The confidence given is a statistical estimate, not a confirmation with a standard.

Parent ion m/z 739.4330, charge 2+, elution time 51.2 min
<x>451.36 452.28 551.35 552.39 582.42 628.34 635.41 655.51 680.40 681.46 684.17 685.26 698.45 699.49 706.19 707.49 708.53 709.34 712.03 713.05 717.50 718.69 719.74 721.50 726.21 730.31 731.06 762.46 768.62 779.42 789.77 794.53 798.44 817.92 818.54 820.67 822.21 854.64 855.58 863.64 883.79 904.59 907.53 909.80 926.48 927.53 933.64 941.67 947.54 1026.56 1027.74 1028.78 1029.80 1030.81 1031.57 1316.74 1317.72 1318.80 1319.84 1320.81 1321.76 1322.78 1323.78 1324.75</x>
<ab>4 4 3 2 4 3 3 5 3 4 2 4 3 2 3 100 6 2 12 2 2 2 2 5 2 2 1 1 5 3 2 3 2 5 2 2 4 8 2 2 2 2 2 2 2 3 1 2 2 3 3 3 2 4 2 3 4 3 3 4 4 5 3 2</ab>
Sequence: (+304.21)-FVEVM(+15.99)TK(+304.21) [highly likely, 90%]
PTMs: a TMTpro tag on the N-terminus, oxidation on M5 and a TMTpro tag on K7
Mass error: +0.5 ppm
Matched intensity: 8%
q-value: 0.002
Source protein: Syntaxin-3 (STX3, Q13277)
Location: 127-133
Labelled peaks: y1 (451.36), b2 (551.35), b3 (680.40), y3-H2O (681.46), b4 (779.42), y5 (927.53), y6 (1026.56)

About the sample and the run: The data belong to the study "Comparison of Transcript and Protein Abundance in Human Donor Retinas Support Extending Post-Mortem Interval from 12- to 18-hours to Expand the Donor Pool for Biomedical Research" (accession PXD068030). The sample was taken from Homo sapiens. Proteins were cut into peptides with trypsin. Acquisition details: instrument Orbitrap Eclipse, fragmentation CID. Fragment masses are of low resolution, good to about 0.5 m/z.